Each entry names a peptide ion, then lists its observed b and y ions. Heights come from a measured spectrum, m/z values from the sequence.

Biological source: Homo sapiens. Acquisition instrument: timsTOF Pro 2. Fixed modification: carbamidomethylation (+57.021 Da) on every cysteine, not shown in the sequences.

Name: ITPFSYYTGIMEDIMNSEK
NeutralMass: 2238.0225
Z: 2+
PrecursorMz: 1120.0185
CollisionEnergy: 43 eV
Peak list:
363.187 51% [y3]
477.230 64% [y4]
546.292 100% [b5]
608.271 15% [y5]
836.382 82% [y7]
872.419 40% [b7]
965.424 36% [y8]
973.467 29% [b8]
1030.488 85% [b9]
1096.465 49% [y9]
1143.572 51% [b10]
1266.570 78% [y11]
1403.655 46% [b12]

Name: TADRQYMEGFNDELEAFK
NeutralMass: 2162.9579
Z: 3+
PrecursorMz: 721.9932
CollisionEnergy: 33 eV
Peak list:
294.181 77% [y2]
365.218 78% [y3]
368.175 65% [b6(2+)]
426.211 36% [y7(2+)]
433.695 70% [b7(2+)]
444.220 68% [b4]
494.261 99% [y4]
526.727 87% [b9(2+)]
556.767 9% [y9(2+)]
572.279 94% [b5]
585.277 60% [y10(2+)]
600.261 69% [b10(2+)]
607.345 97% [y5]
649.799 50% [y11(2+)]
657.283 34% [b11(2+)]
714.796 59% [b12(2+)]
715.319 38% [y12(2+)]
735.342 63% [b6]
736.388 21% [y6]
851.415 92% [y7]
866.383 39% [b7]
900.381 19% [b15(2+)]
965.457 100% [y8]
995.425 21% [b8]
996.444 75% [y16(2+)]
1009.433 62% [b17(2+)]
1031.962 64% [y17(2+)]
1052.447 52% [b9]
1112.526 34% [y9]
1169.547 29% [y10]
1199.515 53% [b10]
1298.590 61% [y11]
1429.630 30% [y12]

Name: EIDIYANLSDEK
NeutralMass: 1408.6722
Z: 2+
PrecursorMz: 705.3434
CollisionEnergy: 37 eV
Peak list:
478.214 92% [y4]
591.298 45% [y5]
705.341 14% [y6]
776.378 68% [y7]
939.442 100% [y8]
1167.553 66% [y10]

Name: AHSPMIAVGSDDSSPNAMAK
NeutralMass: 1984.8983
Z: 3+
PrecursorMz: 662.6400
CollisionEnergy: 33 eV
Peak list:
209.103 41% [b2]
296.135 75% [b3]
316.165 58% [y6(2+)]
349.190 24% [y3]
354.679 32% [b7(2+)]
393.188 35% [b4]
404.213 72% [b8(2+)]
420.228 43% [y4]
524.229 45% [b5]
534.270 42% [y5]
561.740 58% [y11(2+)]
590.251 78% [y12(2+)]
631.323 67% [y6]
634.782 70% [b13(2+)]
637.313 65% [b6]
639.785 62% [y13(2+)]
708.350 100% [b7]
718.355 51% [y7]
805.387 43% [y8]
807.418 45% [b8]
864.440 32% [b9]
920.404 85% [b19(2+)]
920.414 56% [y9]
951.472 30% [b10]
1035.441 34% [y10]
1066.499 38% [b11]
1122.473 56% [y11]
1179.495 53% [y12]
1268.558 18% [b13]
1278.563 7% [y13]
1355.590 6% [b14]

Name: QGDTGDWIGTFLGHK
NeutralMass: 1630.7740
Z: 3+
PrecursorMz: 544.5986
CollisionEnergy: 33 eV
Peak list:
284.172 21% [y2]
301.176 29% [y5(2+)]
341.193 18% [y3]
454.277 56% [y4]
459.183 15% [b5]
574.210 19% [b6]
601.346 33% [y5]
702.393 48% [y6]
759.415 100% [y7]
760.290 18% [b7]
872.499 17% [y8]